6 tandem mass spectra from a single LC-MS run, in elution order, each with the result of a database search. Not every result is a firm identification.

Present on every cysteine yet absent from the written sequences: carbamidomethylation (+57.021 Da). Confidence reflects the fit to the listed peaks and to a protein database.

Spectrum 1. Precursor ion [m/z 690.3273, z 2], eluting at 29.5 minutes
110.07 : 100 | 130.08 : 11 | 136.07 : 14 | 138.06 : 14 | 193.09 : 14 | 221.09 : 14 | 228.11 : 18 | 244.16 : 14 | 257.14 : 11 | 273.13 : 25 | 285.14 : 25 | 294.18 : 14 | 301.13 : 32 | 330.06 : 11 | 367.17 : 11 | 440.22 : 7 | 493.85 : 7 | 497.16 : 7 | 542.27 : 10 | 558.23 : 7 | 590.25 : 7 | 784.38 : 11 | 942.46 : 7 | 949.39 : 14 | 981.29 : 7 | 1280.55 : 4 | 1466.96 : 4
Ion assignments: y2 +FK at 294.18 | b2 +HY at 301.13 | b8 at 949.39 | y1-NH3 at 130.08 | y4-H2O at 542.27 | a2 at 273.13 | HF-CO internal at 257.14 | HF internal at 285.14 | immonium H at 110.07 | immonium Y at 136.07
Assignment: HYDIYAGEHFK
Estimated confidence: high, 85%

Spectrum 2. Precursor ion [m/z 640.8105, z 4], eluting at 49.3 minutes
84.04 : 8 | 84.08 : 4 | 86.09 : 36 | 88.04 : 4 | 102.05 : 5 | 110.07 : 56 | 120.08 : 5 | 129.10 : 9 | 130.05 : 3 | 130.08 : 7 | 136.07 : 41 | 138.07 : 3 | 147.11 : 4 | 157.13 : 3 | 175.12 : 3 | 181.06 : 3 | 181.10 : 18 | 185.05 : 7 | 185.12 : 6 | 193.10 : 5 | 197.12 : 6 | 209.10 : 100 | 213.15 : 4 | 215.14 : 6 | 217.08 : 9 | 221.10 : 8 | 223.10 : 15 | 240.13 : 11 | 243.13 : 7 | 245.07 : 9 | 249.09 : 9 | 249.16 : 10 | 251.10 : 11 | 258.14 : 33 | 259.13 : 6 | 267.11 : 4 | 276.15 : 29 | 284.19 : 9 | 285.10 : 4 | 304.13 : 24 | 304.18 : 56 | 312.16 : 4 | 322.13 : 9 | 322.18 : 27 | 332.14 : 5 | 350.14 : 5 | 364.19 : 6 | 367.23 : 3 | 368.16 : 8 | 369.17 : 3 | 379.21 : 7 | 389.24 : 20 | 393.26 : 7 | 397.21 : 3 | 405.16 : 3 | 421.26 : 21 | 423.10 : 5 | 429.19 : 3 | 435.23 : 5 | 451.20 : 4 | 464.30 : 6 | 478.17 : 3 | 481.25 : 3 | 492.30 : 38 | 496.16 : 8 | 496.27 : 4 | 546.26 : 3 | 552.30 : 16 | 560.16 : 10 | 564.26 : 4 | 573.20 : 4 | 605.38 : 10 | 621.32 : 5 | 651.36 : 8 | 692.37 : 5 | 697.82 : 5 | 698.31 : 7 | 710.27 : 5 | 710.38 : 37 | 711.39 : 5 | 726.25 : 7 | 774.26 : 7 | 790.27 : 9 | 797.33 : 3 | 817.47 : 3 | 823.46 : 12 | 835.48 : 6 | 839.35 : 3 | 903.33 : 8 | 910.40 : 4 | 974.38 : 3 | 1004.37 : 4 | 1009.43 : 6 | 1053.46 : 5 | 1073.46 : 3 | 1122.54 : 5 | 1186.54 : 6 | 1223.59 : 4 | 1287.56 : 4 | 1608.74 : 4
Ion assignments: y1 +K at 147.11 | y2 +E at 276.15 | y3 +I at 389.24 | y4 +Y at 552.30 | y6 +AS at 710.38 | y7 +L at 823.46 | b2 +HA at 209.10 | b3 +I at 322.18 | b4 +V at 421.26 | b5 +A at 492.30 | b6 +I at 605.38 | b8 +TE at 835.48 | b12²⁺ at 697.82 | b14 +VD at 1608.74 | y1-NH3 at 130.08 | y2-H2O at 258.14 | y2-NH3 at 259.13 | y5-H2O at 621.32 | y6-H2O at 692.37 | b3-H2O at 304.18 | b8-H2O at 817.47 | a1 at 110.07 | a2 at 181.10 | a4 at 393.26 | a5 at 464.30 | IT internal at 215.14 | DE-CO internal at 217.08 | SY-CO internal at 223.10 | EL internal at 243.13 | DE internal at 245.07 | EH-H2O internal at 249.09 | SY internal at 251.10 | EH internal at 267.11 | AIV internal at 284.19 | HM(+15.99) internal at 285.10 | TEH-H2O internal at 350.14 | SYI internal at 364.19 | TEH internal at 368.16 | M(+15.99)CD internal at 423.10 | LASY internal at 435.23 | ITEH internal at 481.25 | HM(+15.99)CD internal at 560.16 | immonium E-H2O at 84.04 | immonium D at 88.04 | y6 13C at 711.39
Assignment: HAIVAITEHM(+15.99)CDVDELASYIEK
Estimated confidence: very high, 99%

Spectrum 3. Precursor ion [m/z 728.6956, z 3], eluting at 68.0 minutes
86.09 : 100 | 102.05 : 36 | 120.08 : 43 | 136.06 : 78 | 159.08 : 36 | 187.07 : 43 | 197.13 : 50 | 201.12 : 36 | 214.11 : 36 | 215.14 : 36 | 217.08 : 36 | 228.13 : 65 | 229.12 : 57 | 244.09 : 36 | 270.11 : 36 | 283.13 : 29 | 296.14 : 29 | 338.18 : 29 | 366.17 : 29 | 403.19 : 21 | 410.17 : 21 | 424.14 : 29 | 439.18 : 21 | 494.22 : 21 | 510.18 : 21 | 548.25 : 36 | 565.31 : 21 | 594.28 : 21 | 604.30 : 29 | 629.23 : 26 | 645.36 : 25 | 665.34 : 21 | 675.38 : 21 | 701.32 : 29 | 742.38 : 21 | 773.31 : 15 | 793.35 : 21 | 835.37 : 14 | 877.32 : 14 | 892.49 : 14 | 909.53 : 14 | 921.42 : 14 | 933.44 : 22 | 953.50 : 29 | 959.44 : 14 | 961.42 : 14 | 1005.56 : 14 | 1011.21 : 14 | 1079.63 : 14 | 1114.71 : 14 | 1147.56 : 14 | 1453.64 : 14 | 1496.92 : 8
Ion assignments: none
Assignment: no reliable match

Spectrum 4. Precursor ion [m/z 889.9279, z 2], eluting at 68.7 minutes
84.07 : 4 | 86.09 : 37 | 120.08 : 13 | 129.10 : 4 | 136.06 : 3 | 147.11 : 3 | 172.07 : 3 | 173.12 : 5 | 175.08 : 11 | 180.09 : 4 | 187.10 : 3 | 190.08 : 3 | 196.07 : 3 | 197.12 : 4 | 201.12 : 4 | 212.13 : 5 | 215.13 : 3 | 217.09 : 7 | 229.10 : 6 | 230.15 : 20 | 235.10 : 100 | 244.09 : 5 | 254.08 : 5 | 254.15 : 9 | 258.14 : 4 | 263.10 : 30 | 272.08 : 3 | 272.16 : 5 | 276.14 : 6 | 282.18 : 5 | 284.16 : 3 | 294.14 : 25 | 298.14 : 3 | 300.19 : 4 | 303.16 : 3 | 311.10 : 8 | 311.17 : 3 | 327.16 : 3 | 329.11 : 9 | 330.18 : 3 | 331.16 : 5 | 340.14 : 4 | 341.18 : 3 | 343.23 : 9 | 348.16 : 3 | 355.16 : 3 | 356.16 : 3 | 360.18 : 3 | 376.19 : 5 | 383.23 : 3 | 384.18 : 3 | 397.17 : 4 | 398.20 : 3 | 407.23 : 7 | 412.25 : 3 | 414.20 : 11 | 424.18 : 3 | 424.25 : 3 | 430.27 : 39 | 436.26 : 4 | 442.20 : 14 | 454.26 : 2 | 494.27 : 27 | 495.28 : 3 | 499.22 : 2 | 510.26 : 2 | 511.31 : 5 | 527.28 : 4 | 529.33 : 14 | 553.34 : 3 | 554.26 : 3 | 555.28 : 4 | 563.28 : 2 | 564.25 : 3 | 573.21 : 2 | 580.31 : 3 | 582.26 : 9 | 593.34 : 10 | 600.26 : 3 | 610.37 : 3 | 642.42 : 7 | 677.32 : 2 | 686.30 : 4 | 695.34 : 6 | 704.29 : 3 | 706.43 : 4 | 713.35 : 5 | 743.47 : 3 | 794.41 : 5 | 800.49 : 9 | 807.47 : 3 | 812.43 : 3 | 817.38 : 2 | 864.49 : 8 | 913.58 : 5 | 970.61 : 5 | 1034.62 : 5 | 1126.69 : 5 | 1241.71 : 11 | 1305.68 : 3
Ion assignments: none
Assignment: no confident match

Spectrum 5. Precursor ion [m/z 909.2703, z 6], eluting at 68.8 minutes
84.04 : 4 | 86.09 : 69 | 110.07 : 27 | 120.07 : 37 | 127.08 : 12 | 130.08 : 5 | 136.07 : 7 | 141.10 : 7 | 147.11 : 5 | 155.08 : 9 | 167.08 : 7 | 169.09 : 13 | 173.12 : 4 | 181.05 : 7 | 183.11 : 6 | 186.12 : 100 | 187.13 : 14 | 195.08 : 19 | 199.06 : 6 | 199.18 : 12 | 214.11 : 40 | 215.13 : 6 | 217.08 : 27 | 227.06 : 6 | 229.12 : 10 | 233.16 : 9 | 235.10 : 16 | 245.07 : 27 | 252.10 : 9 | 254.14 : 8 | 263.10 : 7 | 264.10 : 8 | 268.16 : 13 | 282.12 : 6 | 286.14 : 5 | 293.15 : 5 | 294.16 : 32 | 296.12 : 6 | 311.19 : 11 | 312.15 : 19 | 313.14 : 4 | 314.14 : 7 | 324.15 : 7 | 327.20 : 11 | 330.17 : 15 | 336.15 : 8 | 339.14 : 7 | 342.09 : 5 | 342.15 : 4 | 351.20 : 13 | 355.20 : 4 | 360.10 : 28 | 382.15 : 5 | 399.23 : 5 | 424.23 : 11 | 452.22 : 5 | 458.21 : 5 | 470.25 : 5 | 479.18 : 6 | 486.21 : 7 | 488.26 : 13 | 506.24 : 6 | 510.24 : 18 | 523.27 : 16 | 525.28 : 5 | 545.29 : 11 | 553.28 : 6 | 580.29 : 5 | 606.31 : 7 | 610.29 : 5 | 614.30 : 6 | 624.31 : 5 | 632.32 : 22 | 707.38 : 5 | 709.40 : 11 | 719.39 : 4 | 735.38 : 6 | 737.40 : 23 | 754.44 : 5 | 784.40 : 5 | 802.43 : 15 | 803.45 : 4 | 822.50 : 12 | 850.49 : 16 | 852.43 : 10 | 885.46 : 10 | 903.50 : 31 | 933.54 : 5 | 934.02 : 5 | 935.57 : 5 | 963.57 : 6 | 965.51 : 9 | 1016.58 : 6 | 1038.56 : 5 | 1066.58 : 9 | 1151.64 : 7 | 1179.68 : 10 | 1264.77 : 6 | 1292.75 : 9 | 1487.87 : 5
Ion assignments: none
Assignment: unassigned

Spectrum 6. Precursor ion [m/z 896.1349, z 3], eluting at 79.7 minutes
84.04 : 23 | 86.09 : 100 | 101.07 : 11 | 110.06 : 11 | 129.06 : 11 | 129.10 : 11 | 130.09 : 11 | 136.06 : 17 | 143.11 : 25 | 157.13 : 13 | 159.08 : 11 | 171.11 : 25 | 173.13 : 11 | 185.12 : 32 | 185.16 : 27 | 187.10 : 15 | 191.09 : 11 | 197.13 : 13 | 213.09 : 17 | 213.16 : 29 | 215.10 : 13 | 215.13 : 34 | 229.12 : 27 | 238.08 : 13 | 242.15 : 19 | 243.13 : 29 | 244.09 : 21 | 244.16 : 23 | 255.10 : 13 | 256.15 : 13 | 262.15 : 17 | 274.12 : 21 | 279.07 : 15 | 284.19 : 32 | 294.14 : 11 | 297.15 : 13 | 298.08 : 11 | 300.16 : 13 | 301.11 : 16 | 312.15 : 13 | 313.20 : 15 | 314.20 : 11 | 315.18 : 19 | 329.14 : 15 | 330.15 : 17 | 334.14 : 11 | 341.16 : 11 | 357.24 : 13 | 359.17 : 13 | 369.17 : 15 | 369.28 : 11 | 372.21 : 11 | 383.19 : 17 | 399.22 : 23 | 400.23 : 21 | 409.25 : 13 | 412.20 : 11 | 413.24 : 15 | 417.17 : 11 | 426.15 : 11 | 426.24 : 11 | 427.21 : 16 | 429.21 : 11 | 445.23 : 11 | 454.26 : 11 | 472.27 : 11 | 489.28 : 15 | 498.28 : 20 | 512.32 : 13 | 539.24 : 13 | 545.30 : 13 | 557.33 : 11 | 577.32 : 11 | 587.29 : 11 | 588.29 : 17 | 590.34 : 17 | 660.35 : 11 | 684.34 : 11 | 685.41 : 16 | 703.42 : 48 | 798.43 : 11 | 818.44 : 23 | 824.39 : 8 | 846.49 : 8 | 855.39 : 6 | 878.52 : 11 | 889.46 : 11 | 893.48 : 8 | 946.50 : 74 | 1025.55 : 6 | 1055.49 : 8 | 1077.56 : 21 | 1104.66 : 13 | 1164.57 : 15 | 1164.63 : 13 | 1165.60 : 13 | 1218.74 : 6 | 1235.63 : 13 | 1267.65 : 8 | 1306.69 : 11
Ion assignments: y2 +SR at 262.15 | y4 +IN at 489.28 | y5 +T at 590.34 | y6 +L at 703.42 | y7 +D at 818.44 | y8 +A at 889.46 | y8²⁺ at 445.23 | y9 +G at 946.50 | y10 +M at 1077.56 | y11 +S at 1164.57 | y12 +A at 1235.63 | y13 +A at 1306.69 | b2 +VI at 213.16 | b3 +A at 284.19 | b5 +ID at 512.32 | b10 at 1025.55 | b12 +LE at 1267.65 | y3-NH3 at 359.17 | y4-NH3 at 472.27 | y6-H2O at 685.41 | a2 at 185.16 | GAD internal at 244.09 | IAID internal at 413.24
Assignment: VIAIDVNDGQLELAASMGADLTINSR
Estimated confidence: very high, 99%

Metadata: The proteins were cleaved with trypsin.